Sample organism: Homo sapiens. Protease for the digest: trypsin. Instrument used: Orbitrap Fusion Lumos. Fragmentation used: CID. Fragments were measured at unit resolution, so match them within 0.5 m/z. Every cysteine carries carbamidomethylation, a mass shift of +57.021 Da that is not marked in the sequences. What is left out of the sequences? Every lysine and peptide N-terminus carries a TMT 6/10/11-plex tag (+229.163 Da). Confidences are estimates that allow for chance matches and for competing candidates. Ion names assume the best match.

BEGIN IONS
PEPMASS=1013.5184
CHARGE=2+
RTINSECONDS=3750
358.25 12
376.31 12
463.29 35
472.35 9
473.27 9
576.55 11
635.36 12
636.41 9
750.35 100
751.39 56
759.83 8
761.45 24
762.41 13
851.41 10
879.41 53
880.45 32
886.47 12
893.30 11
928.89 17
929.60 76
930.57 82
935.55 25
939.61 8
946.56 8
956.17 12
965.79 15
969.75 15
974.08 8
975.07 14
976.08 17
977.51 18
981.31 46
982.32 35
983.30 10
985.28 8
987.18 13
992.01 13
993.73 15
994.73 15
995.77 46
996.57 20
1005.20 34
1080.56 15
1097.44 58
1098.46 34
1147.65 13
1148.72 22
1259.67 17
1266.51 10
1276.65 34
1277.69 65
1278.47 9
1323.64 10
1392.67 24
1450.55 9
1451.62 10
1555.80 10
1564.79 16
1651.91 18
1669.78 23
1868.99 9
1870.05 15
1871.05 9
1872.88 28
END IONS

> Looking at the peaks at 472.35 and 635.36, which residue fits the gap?
They sit 163.01 apart, and that matches tyrosine (Y) (residue mass 163.06).

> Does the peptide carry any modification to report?
No reportable modification.

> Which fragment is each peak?
376.31 [y1+] | 463.29 [y2+] | 576.55 [y3+] | 761.45 [y5+] | 929.60 [y7+] | 1147.65 [y9+] | 1276.65 [y10+] | 358.25 [b1+] | 472.35 [b2+] | 635.36 [b3+] | 750.35 [b4+] | 879.41 [b5+] | 1097.44 [b7+] | 1450.55 [b11+] | 1259.67 [y10-NH3+] | 851.41 [a5+] | 751.39 [b4+ 13C] | 762.41 [y5+ 13C] | 880.45 [b5+ 13C] | 1098.46 [b7+ 13C] | 1451.62 [b11+ 13C]

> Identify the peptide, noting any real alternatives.
* QNYDEMSPAGQISK	very high

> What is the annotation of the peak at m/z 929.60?
The ion at m/z 929.60 is y7+, corresponding to the last 7 residues (PAGQISK), charge 1+.

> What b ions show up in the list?
b1, b2, b3, b4, b5, b7 and b11.

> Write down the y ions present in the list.
y1, y2, y3, y5, y7, y9 and y10.